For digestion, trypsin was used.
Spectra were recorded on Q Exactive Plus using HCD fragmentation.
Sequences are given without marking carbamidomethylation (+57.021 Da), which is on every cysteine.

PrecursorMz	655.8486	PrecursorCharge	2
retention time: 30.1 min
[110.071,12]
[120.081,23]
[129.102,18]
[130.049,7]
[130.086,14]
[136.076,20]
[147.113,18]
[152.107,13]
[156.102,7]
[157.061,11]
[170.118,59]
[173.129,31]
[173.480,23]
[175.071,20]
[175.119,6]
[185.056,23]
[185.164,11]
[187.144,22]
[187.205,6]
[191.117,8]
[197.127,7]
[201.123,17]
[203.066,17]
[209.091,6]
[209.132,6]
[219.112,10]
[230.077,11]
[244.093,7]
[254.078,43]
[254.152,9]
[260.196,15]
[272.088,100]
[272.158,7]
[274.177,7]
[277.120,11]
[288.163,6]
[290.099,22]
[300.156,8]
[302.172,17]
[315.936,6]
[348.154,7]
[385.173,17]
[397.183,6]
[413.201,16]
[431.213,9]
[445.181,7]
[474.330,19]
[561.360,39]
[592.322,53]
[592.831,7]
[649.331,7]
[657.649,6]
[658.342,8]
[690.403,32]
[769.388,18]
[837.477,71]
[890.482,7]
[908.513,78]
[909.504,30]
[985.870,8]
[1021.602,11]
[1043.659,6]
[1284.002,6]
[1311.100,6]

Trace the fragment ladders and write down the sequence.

Given a precursor m/z of 655.8486 and a charge of 2+, the neutral mass equals 1309.683 Da.

y ladder, read from the C-terminal end, beginning with water plus a proton (19.018):
y1 147.113: +128.095 = K
y2 260.196: +113.083 = L/I
y(n) 474.330: +214.134 = a gap that could be L/I + T
y(n) 561.360: +87.030 = S
y(n) 690.403: +129.043 = E
y(n) 837.477: +147.074 = F
y(n) 908.513: +71.036 = A
y(n) 1021.602: +113.089 = L/I
MH+ - last y ion: 289.09 = a gap that could be C(+57.02) + E

b ladder, read from the N-terminal end, beginning with a proton (1.007):
b2 203.066: +202.059 = a gap that could be A + M, or D + S
b3 290.099: +87.033 = S

Result: <gap 202.059>SLAFES<gap 214.134>LK, incomplete where a mass is shown. L stands for leucine or isoleucine, which have the same mass.

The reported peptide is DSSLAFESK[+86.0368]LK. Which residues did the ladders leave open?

- DS: calculated 202.059, observed 202.059
- K[+86.0368]: calculated 214.132, observed 214.134
The whole peptide comes to 1309.677 Da, against 1309.683 measured.

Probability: 0.90
What each peak is: imm. F 120.081 | y1-H2O 129.102 | y1-NH3 130.086 | y1 147.113 | SL-CO internal 173.129 | a2 175.071 | b2-H2O 185.056 | AF-CO internal 191.117 | SL internal 201.123 | b2 203.066 | AF internal 219.112 | y2 260.196 | b3-H2O 272.088 | SK[+86.0368]-CO internal 274.177 | FE internal 277.120 | b3 290.099 | SK[+86.0368] internal 302.172 | AFE internal 348.154 | b4-H2O 385.173 | ESK[+86.0368]-H2O internal 413.201 | ESK[+86.0368] internal 431.213 | y3 474.330 | y4 561.360 | y5 690.403 | y6 837.477 | y7 908.513 | y8 1021.602